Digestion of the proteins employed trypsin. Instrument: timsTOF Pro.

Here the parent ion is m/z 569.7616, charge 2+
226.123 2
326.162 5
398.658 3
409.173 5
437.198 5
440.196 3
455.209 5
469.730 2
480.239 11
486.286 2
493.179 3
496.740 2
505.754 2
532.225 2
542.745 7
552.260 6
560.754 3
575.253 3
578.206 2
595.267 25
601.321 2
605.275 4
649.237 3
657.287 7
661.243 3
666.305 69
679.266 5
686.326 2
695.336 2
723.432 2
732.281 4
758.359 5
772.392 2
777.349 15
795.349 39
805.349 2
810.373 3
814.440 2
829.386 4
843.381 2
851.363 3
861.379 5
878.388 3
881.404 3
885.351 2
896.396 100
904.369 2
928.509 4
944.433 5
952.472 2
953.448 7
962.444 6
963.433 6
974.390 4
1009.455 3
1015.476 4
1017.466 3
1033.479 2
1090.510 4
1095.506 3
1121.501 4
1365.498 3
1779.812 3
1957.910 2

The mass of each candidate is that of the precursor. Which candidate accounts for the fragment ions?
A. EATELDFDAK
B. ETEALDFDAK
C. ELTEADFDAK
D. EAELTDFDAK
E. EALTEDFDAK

C
Matched b and y ions stand at 3 for A, 2 for B, 5 for C, 3 for D and 3 for E.

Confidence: 99%
Marked peaks: b4-18 455.209, y4 480.239, prec-18^2+ 560.754, y5 595.267, y6 666.305, y7-18 777.349, y7 795.349, y8-18 878.388, y8 896.396, b9-18 974.390